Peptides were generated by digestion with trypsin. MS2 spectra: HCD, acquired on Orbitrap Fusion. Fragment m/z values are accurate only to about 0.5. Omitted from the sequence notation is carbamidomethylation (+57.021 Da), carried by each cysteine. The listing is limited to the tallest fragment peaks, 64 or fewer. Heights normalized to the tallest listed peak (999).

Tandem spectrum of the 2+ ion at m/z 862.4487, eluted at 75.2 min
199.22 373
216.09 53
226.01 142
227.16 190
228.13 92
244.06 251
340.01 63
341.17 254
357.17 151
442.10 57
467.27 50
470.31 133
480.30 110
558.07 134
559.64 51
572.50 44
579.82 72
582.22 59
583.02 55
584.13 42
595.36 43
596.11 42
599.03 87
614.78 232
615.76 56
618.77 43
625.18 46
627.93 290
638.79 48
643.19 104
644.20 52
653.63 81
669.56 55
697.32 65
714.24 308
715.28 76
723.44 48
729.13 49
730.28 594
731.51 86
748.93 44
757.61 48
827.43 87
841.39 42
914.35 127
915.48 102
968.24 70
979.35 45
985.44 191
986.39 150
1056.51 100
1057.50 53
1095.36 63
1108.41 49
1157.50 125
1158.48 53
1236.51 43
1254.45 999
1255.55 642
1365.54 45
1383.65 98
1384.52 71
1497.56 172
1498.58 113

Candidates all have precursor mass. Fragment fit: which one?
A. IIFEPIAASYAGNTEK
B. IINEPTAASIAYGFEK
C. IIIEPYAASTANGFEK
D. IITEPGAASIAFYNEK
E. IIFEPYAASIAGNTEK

B fits best.

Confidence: confident
Annotated peaks: 199.22 -> a2+, 227.16 -> b2+, 341.17 -> b3+, 442.10 -> a4+, 470.31 -> b4+, 480.30 -> y4+, 618.77 -> y12-H2O++, 625.18 -> y5-H2O+, 627.93 -> y12++, 643.19 -> y5+, 644.20 -> y5+ M+1, 697.32 -> y6-NH3+, 714.24 -> y6+, 715.28 -> y6+ M+1, 827.43 -> y7+, 914.35 -> y8+, 985.44 -> y9+, 986.39 -> y9+ M+1, 1056.51 -> y10+, 1057.50 -> y10+ M+1, 1157.50 -> y11+, 1158.48 -> y11+ M+1, 1236.51 -> y12-H2O+, 1254.45 -> y12+, 1255.55 -> y12+ M+1, 1365.54 -> y13-H2O+, 1383.65 -> y13+, 1384.52 -> y13+ M+1, 1497.56 -> y14+, 1498.58 -> y14+ M+1